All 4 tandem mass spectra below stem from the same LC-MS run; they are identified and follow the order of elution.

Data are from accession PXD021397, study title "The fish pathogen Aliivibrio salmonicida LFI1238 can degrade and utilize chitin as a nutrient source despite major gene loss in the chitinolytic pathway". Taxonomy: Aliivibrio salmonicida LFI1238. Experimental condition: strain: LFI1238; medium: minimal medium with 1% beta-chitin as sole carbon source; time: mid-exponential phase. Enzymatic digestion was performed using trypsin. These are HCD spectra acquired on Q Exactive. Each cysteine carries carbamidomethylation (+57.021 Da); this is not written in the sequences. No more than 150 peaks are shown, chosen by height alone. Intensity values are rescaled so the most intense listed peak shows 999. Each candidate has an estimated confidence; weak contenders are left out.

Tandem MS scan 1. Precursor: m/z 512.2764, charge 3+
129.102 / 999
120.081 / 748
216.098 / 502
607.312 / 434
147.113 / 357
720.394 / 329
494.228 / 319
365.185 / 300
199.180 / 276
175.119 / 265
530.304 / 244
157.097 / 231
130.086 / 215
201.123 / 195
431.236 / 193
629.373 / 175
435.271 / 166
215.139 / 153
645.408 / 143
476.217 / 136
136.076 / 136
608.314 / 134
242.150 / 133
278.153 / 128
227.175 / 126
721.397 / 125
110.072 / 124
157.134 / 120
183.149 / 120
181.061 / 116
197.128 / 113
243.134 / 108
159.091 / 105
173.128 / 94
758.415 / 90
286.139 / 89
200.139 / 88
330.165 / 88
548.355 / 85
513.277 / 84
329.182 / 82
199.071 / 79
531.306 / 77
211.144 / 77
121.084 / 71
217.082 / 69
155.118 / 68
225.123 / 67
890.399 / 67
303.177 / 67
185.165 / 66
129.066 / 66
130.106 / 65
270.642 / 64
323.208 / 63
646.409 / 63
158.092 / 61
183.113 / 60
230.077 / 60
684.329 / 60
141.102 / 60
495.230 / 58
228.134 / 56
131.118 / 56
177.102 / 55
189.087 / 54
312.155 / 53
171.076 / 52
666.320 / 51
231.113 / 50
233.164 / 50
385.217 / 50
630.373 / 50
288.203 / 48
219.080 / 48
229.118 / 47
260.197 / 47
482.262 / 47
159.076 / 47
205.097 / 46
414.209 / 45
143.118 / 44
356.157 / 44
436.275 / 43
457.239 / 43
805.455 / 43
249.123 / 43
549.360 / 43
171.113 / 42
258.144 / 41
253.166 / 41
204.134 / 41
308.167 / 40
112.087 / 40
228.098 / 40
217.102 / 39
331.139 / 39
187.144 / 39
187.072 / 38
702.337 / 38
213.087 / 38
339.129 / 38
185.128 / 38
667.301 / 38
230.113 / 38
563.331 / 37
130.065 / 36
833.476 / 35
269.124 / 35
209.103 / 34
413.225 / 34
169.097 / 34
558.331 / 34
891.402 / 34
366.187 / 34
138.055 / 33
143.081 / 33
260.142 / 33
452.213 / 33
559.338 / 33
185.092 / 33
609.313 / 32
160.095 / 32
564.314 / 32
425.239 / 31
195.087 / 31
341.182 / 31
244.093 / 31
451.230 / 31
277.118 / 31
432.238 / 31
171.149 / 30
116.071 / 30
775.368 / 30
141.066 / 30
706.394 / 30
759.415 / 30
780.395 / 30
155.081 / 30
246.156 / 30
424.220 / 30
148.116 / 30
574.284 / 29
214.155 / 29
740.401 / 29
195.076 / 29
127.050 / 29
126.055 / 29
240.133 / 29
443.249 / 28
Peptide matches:
#1 SQIQTGSILIESMK	0.99
Precursor error: +0.1 ppm; Explained intensity: 36%; Organism: Aliivibrio salmonicida
Interpreted peaks: 129.102 (y(1)-H2O) | 216.098 (b(2)) | 607.312 (y(5)) | 147.113 (y(1)) | 720.394 (y(6)) | 494.228 (y(4)) | 365.185 (y(3)) | 130.086 (y(1)-NH3) | 476.217 (y(4)-H2O) | 608.314 (y(5) M+1) | 278.153 (y(2)) | 721.397 (y(6) M+1) | 330.165 (IES internal) | 329.182 (b(3)) | 199.071 (b(2)-NH3) | 130.106 (y(1)-H2O M+1) | 684.329 (b(7)-H2O) | 495.230 (y(4) M+1) | 312.155 (b(3)-NH3) | 457.239 (b(4)) | 258.144 (GSI internal) | 217.102 (b(2) M+1) | 702.337 (b(7)) | 833.476 (y(7)) | 366.187 (y(3) M+1) | 260.142 (y(2)-H2O) | 609.313 (y(5) M+2) | 148.116 (y(1) M+1) | 240.133 (GSI-H2O internal) | 443.249 (LIES internal)

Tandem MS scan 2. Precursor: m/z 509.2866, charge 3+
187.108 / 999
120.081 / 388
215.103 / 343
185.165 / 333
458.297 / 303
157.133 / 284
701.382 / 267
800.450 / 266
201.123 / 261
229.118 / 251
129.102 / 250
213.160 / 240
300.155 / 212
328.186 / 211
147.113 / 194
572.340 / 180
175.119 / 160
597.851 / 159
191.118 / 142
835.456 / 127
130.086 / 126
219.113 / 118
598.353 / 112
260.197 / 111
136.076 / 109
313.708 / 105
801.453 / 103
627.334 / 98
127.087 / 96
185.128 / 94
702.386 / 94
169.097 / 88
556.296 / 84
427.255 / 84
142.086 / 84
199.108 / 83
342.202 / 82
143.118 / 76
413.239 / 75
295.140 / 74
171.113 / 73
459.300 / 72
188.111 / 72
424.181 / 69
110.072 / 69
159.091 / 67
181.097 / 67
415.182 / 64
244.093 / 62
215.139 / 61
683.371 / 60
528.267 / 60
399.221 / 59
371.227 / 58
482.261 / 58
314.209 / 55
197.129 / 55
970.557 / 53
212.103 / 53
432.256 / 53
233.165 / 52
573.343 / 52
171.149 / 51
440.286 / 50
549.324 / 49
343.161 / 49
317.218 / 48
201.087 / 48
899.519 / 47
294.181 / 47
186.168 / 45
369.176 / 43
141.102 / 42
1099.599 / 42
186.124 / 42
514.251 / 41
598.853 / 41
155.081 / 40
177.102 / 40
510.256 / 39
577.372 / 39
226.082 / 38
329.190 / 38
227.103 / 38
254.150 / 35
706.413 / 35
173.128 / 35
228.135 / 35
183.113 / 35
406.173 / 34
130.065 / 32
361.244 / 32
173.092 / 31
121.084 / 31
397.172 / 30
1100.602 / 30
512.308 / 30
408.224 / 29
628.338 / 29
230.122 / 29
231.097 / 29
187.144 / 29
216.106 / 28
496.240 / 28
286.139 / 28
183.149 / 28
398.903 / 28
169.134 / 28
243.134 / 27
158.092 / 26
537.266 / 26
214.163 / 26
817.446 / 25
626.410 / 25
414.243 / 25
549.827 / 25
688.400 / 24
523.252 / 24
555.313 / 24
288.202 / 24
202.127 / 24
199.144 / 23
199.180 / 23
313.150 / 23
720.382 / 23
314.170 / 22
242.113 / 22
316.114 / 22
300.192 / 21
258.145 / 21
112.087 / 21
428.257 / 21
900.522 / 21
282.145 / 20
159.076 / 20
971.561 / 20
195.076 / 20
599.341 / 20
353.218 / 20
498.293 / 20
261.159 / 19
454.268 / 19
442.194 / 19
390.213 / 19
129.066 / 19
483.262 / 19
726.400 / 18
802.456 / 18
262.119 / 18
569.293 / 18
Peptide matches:
#1 DVIVEAVVENPTIK	0.99
Precursor error: -1.3 ppm; Explained intensity: 45%; Organism: Aliivibrio salmonicida
Interpreted peaks: 187.108 (a(2)) | 215.103 (b(2)) | 458.297 (y(4)) | 701.382 (y(6)) | 800.450 (y(7)) | 129.102 (y(1)-H2O) | 300.155 (VEA internal) | 328.186 (b(3)) | 147.113 (y(1)) | 572.340 (y(5)) | 130.086 (y(1)-NH3) | 260.197 (y(2)) | 801.453 (y(7) M+1) | 627.334 (b(6)) | 702.386 (y(6) M+1) | 556.296 (b(5)) | 427.255 (b(4)) | 342.202 (IVE internal) | 413.239 (IVEA internal) | 295.140 (NPT-H2O internal) | 459.300 (y(4) M+1) | 188.111 (a(2) M+1) | 683.371 (y(6)-H2O) | 399.221 (VEAV internal) | 970.557 (y(9)) | 573.343 (y(5) M+1) | 440.286 (y(4)-H2O) | 343.161 (VEN internal) | 899.519 (y(8)) | 1099.599 (y(10)) | 329.190 (b(3) M+1) | 361.244 (y(3)) | 1100.602 (y(10) M+1) | 628.338 (b(6) M+1) | 216.106 (b(2) M+1) | 414.243 (IVEA internal M+1) | 555.313 (y(5)-NH3) | 313.150 (NPT internal) | 300.192 (a(3)) | 428.257 (b(4) M+1) | 900.522 (y(8) M+1) | 282.145 (VEA-H2O internal) | 971.561 (y(9) M+1) | 599.341 (a(6)) | 442.194 (ENPT internal) | 726.400 (b(7)) | 802.456 (y(7) M+2)

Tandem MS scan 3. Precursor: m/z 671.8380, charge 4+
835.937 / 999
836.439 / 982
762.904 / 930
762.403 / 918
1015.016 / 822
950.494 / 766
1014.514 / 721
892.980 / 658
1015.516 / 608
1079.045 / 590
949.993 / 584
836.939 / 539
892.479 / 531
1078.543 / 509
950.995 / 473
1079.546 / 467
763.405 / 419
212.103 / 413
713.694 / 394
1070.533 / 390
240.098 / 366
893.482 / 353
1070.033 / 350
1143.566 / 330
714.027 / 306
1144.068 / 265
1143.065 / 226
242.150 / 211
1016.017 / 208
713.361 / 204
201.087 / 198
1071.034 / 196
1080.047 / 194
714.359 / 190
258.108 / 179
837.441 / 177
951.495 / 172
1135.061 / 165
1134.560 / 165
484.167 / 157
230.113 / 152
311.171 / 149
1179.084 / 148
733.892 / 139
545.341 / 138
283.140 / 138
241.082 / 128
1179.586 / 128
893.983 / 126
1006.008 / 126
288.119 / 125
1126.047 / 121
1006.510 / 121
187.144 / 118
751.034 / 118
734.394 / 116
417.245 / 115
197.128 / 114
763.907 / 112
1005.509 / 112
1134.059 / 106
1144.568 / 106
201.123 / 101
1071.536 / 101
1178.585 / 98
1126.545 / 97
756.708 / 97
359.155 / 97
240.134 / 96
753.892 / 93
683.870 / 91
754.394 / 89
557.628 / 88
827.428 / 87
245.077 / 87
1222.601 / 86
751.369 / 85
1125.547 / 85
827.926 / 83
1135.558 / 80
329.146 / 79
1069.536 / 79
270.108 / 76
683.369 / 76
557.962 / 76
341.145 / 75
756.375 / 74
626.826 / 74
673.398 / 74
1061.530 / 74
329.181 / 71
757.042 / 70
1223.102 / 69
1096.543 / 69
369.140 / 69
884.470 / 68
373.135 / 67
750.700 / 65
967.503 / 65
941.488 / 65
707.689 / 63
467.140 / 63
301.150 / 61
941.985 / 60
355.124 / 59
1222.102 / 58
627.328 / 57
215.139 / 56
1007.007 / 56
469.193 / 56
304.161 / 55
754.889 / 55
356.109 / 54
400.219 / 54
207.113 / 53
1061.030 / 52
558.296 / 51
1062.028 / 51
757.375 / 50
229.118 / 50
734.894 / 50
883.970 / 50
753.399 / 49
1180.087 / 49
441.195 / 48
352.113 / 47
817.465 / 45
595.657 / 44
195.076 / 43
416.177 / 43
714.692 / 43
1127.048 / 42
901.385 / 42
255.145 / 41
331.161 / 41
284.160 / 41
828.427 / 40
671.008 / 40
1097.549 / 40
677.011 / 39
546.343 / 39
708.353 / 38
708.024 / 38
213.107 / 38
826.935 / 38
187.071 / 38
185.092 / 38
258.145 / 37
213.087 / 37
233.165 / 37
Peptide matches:
#1 VAASAEQEDLFGTIREMYQKLER	0.99
Precursor error: -1.7 ppm; Explained intensity: 86%; Organism: Aliivibrio salmonicida
Interpreted peaks: 835.937 (y(13)++) | 836.439 (y(13)++ M+1) | 762.904 (y(12)++ M+1) | 762.403 (y(12)++) | 1015.016 (y(16)++ M+1) | 950.494 (y(15)++ M+1) | 1014.514 (y(16)++) | 892.980 (y(14)++ M+1) | 1015.516 (y(16)++ M+2) | 1079.045 (y(17)++ M+1) | 949.993 (y(15)++) | 836.939 (y(13)++ M+2) | 892.479 (y(14)++) | 1078.543 (y(17)++) | 950.995 (y(15)++ M+2) | 1079.546 (y(17)++ M+2) | 763.405 (y(12)++ M+2) | 212.103 (AAS-H2O internal) | 1070.533 (y(17)-NH3++ M+1) | 240.098 (EQ-H2O internal) | 893.482 (y(14)++ M+2) | 1070.033 (y(17)-NH3++) | 1143.566 (y(18)++ M+1) | 1144.068 (y(18)++ M+2) | 1143.065 (y(18)++) | 242.150 (b(3)) | 1016.017 (y(16)++ M+3) | 201.087 (AE internal) | 1071.034 (y(17)-NH3++ M+2) | 1080.047 (y(17)++ M+3) | 258.108 (EQ internal) | 837.441 (y(13)++ M+3) | 951.495 (y(15)++ M+3) | 1135.061 (b(20)++ M+1) | 1134.560 (b(20)++) | 230.113 (AAS internal) | 311.171 (b(4)-H2O) | 1179.084 (y(19)++ M+1) | 733.892 (y(11)++) | 545.341 (y(4)) | 1179.586 (y(19)++ M+2) | 893.983 (y(14)++ M+3) | 1006.008 (y(16)-H2O++ M+1) | 288.119 (SAE internal) | 1126.047 (b(20)-H2O++ M+1) | 1006.510 (y(16)-H2O++ M+2) | 187.144 (TI-CO internal) | 734.394 (y(11)++ M+1) | 417.245 (y(3)) | 197.128 (TI-H2O internal) | 763.907 (y(12)++ M+3) | 1005.509 (y(16)-H2O++) | 1134.059 (y(18)-H2O++) | 1144.568 (y(18)++ M+3) | 201.123 (DL-CO internal) | 1071.536 (y(17)-NH3++ M+3) | 1178.585 (y(19)++) | 1126.545 (b(20)-H2O++ M+2) | 359.155 (ASAE internal) | 753.892 (y(12)-NH3++) | 683.870 (y(10)++ M+1) | 754.394 (y(12)-NH3++ M+1) | 557.628 (y(13)+++) | 827.428 (y(13)-NH3++) | 245.077 (ED internal) | 1222.601 (y(20)++ M+1) | 1125.547 (b(20)-H2O++) | 827.926 (y(13)-NH3++ M+1) | 1135.558 (b(20)++ M+2) | 329.146 (AEQ internal) | 1069.536 (y(17)-H2O++) | 270.108 (SAE-H2O internal) | 683.369 (y(10)++) | 557.962 (y(13)+++ M+1) | 626.826 (y(9)++) | 329.181 (b(4)) | 1223.102 (y(20)++ M+2) | 1096.543 (y(8)) | 884.470 (y(14)-NH3++ M+1) | 373.135 (QED internal) | 967.503 (y(7)) | 941.488 (y(15)-NH3++) | 301.150 (AASA internal) | 941.985 (y(15)-NH3++ M+1) | 355.124 (QED-H2O internal) | 1222.102 (y(20)++) | 627.328 (y(9)++ M+1) | 215.139 (TI internal) | 1007.007 (y(16)-H2O++ M+3) | 304.161 (y(2)) | 754.889 (y(12)-NH3++ M+2) | 400.219 (b(5)) | 558.296 (y(13)+++ M+2) | 229.118 (DL internal) | 734.894 (y(11)++ M+2) | 883.970 (y(14)-NH3++) | 753.399 (y(12)-H2O++) | 1180.087 (y(19)++ M+3) | 416.177 (SAEQ internal) | 1127.048 (b(20)-H2O++ M+3) | 901.385 (b(9)) | 828.427 (y(13)-NH3++ M+2) | 1097.549 (y(8) M+1) | 546.343 (y(4) M+1) | 213.107 (AAS-H2O internal M+1) | 826.935 (y(13)-H2O++)

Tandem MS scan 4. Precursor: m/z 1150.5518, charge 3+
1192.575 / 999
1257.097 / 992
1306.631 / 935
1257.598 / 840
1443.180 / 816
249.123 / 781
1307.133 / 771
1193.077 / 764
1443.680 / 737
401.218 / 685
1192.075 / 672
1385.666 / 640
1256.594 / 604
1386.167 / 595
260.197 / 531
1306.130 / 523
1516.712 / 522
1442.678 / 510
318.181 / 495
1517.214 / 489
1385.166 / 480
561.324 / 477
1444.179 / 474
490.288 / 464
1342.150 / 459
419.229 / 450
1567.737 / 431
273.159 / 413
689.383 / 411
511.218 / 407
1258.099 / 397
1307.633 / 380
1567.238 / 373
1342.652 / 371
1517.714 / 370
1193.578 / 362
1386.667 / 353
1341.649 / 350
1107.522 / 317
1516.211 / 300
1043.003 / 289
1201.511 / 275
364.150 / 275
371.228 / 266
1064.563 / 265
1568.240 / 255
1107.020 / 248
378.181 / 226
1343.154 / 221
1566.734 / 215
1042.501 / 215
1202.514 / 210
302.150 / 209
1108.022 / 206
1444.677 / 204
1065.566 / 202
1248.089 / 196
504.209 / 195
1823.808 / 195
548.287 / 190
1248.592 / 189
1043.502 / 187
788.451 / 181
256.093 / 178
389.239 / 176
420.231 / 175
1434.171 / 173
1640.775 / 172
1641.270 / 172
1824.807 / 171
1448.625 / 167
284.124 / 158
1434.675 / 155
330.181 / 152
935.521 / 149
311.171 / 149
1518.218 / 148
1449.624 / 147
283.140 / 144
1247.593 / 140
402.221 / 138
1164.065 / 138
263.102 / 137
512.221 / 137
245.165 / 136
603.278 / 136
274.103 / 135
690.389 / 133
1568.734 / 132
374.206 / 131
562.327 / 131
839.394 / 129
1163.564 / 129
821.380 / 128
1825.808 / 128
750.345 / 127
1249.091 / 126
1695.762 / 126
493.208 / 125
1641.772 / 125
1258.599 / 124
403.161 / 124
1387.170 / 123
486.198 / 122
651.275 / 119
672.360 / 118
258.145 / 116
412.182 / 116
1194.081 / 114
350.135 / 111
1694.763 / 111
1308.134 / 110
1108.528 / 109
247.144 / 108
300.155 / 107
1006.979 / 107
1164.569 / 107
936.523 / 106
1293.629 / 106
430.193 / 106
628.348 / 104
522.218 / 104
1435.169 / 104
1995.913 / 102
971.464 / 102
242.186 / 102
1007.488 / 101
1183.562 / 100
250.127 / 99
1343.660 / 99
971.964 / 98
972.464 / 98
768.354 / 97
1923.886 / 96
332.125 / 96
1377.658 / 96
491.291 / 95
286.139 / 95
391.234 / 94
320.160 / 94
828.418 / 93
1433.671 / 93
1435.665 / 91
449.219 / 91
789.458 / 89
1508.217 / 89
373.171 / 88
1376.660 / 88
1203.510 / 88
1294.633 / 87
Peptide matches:
#1 AVFTFDSAVEGLEAAYAREENDEFVQATEIK	0.99
Precursor error: +0.7 ppm; Explained intensity: 82%; Organism: Aliivibrio salmonicida
Interpreted peaks: 1192.575 (y(21)++ M+1) | 1257.097 (y(22)++ M+1) | 1306.631 (y(23)++ M+1) | 1257.598 (y(22)++ M+2) | 1443.180 (y(26)++ M+1) | 249.123 (FT internal) | 1307.133 (y(23)++ M+2) | 1193.077 (y(21)++ M+2) | 1443.680 (y(26)++ M+2) | 401.218 (b(4)-H2O) | 1192.075 (y(21)++) | 1385.666 (y(25)++ M+1) | 1256.594 (y(22)++) | 1386.167 (y(25)++ M+2) | 260.197 (y(2)) | 1306.130 (y(23)++) | 1516.712 (y(27)++ M+1) | 1442.678 (y(26)++) | 318.181 (b(3)) | 1517.214 (y(27)++ M+2) | 1385.166 (y(25)++) | 561.324 (y(5)) | 1444.179 (y(26)++ M+3) | 490.288 (y(4)) | 1342.150 (y(24)++ M+1) | 419.229 (b(4)) | 1567.737 (y(28)++ M+2) | 689.383 (y(6)) | 511.218 (FTFD internal) | 1258.099 (y(22)++ M+3) | 1307.633 (y(23)++ M+3) | 1567.238 (y(28)++ M+1) | 1342.652 (y(24)++ M+2) | 1517.714 (y(27)++ M+3) | 1193.578 (y(21)++ M+3) | 1386.667 (y(25)++ M+3) | 1341.649 (y(24)++) | 1107.522 (y(19)++ M+1) | 1516.211 (y(27)++) | 1043.003 (y(18)++ M+1) | 364.150 (TFD internal) | 371.228 (y(3)-H2O) | 1064.563 (y(9)) | 1568.240 (y(28)++ M+3) | 1107.020 (y(19)++) | 1343.154 (y(24)++ M+3) | 1566.734 (y(28)++) | 1042.501 (y(18)++) | 1108.022 (y(19)++ M+2) | 1065.566 (y(9) M+1) | 1248.089 (y(22)-H2O++ M+1) | 548.287 (b(5)-H2O) | 1248.592 (y(22)-H2O++ M+2) | 1043.502 (y(18)++ M+2) | 788.451 (y(7)) | 256.093 (DSA-H2O internal) | 389.239 (y(3)) | 420.231 (b(4) M+1) | 1434.171 (y(26)-H2O++ M+1) | 1434.675 (y(26)-H2O++ M+2) | 935.521 (y(8)) | 1247.593 (y(22)-H2O++) | 402.221 (b(4)-H2O M+1) | 1164.065 (y(20)++ M+1) | 263.102 (FD internal) | 512.221 (FTFD internal M+1) | 274.103 (DSA internal) | 690.389 (y(6) M+1) | 562.327 (y(5) M+1) | 839.394 (b(8)) | 1163.564 (y(20)++) | 821.380 (b(8)-H2O) | 750.345 (b(7)-H2O) | 1249.091 (y(22)-H2O++ M+3) | 672.360 (y(6)-NH3) | 258.145 (SAV internal) | 350.135 (FDS internal) | 1108.528 (y(19)++ M+3) | 247.144 (VF internal) | 300.155 (AVE internal) | 1006.979 (y(17)++) | 1164.569 (y(20)++ M+2) | 936.523 (y(8) M+1) | 1293.629 (y(11)) | 430.193 (QATE internal) | 1435.169 (y(26)-H2O++ M+3) | 1995.913 (y(17)-NH3) | 971.464 (y(16)++) | 242.186 (y(2)-H2O) | 1007.488 (y(17)++ M+1) | 1183.562 (y(21)-NH3++) | 250.127 (FT internal M+1) | 971.964 (y(16)++ M+1) | 972.464 (y(16)++ M+2) | 768.354 (b(7)) | 332.125 (FDS-H2O internal) | 491.291 (y(4) M+1) | 286.139 (VEG internal) | 391.234 (a(4)) | 1433.671 (y(26)-H2O++) | 789.458 (y(7) M+1) | 373.171 (DSAV internal) | 1376.660 (y(25)-NH3++) | 1294.633 (y(11) M+1)